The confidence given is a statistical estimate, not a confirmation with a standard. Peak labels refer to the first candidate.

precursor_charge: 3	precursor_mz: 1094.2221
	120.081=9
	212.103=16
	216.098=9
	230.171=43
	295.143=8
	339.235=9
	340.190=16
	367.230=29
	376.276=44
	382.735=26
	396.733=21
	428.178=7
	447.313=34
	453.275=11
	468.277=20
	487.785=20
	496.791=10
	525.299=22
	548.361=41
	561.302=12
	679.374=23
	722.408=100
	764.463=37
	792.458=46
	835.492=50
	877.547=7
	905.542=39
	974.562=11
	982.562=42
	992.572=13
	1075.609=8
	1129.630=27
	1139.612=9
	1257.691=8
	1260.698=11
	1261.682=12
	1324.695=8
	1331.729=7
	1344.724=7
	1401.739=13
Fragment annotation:
376.28,y1 +K[+229.1629]
447.31,y2 +A
548.36,y3 +T
722.41,y4 +C[+71.0371]
835.49,y5 +I
982.56,y6 +F
1129.63,y7 +F
1257.69,y8 +Q
1344.72,y9 +S
1401.74,y10 +G
367.23,b1 +[+229.1629]-H
468.28,b2 +T
525.30,b3 +G
679.37,b5 +PG
340.19,b5++
792.46,b6 +I
396.73,b6++
905.54,b7 +L
453.28,b7++
992.57,b8 +S
496.79,b8++
1139.61,b9 +M[+15.9949]
1324.70,b11 +AN
974.56,b8-H2O
487.79,b8-H2O++
1075.61,b9-CH4SO
561.30,b9-H2O++
1260.70,b11-CH4SO
1331.73,b12-CH4SO
339.24,a1
764.46,a6
877.55,a7
212.10,PN internal
216.10,NT internal
295.14,FF internal
428.18,PNTN[+0.9840] internal
120.08,Imm-F
230.17,intact tag
Putative IDs:
1. [+229.1629]-HTGPGILSM[+15.9949]ANAGPNTN[+0.9840]GSQFFIC[+71.0371]TAK[+229.1629] [75%]
2. [+229.1629]-HTGPGILSM[+15.9949]ANAGPN[+0.9840]TNGSQFFIC[+71.0371]TAK[+229.1629] [15%]
Observed mass: 3279.644 Da

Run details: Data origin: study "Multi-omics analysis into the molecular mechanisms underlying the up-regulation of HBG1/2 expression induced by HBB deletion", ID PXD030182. Sample from Homo sapiens. The study asks how homozygous knockout of HBB in the human erythroid progenitor cell line HUDEP2 leads to up-regulation of HBG1/2 (fetal globin). Wild-type and HBB-knockout cells (three biological replicates each) were compared by ATAC-seq, RNA-seq, TMT-labelled proteomics and TiO2-enriched phosphoproteomics. Conditions of this sample: strain: HUDEP2; material: cells; mixed conditions: wild type and HBB knockout. The sample was digested using trypsin. Mass spectrometer LTQ Orbitrap, fragmentation HCD.